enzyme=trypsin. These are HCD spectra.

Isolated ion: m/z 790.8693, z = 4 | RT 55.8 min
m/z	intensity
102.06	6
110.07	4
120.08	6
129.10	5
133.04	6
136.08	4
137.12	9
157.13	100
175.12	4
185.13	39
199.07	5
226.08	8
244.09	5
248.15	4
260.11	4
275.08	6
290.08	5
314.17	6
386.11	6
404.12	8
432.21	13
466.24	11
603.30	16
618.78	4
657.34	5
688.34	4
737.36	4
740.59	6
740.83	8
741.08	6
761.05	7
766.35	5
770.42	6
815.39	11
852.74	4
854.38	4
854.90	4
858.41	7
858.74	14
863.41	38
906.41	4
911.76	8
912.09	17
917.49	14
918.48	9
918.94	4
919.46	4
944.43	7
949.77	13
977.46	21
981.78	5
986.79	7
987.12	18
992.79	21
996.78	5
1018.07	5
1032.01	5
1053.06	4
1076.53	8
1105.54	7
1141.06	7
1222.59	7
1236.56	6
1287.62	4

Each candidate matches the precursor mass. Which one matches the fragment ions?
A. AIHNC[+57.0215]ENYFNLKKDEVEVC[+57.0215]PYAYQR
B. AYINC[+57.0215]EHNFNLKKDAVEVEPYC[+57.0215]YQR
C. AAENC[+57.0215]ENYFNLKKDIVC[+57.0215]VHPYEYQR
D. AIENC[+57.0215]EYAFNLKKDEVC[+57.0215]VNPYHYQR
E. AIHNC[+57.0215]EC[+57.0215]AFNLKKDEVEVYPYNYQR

D - AIENC[+57.0215]EYAFNLKKDEVC[+57.0215]VNPYHYQR. Matching the b and y ions to the spectrum gives 4 for A, 2 for B, 2 for C, 25 for D and 4 for E.

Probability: 0.99
Ion assignments: imm E at 102.06; imm H at 110.07; imm F at 120.08; imm C(cam) at 133.04; imm Y at 136.08; a2 at 157.13; y1 at 175.12; b2 at 185.13; internal EN-H2O at 226.08; internal EN at 244.09; internal VC[+57.0215] at 260.11; internal NC[+57.0215] at 275.08; internal C[+57.0215]E at 290.08; b3 at 314.17; internal ENC[+57.0215]-H2O at 386.11; internal ENC[+57.0215] at 404.12; y6²⁺ at 432.21; y3 at 466.24; y4 at 603.30; y9²⁺ at 618.78; y16³⁺ at 688.34; y17³⁺ at 737.36; y18³⁺ at 761.05; y5 at 766.35; y19³⁺ at 815.39; y13²⁺ at 854.38; y20³⁺ at 858.41; y20³⁺ iso1 at 858.74; y6 at 863.41; y21³⁺ at 911.76; y21³⁺ iso1 at 912.09; y22³⁺ at 949.77; y7 at 977.46; y23³⁺ at 992.79; y16²⁺ at 1032.01; y8 at 1076.53; y17²⁺ at 1105.54; y18²⁺ at 1141.06; y19²⁺ at 1222.59; y9 at 1236.56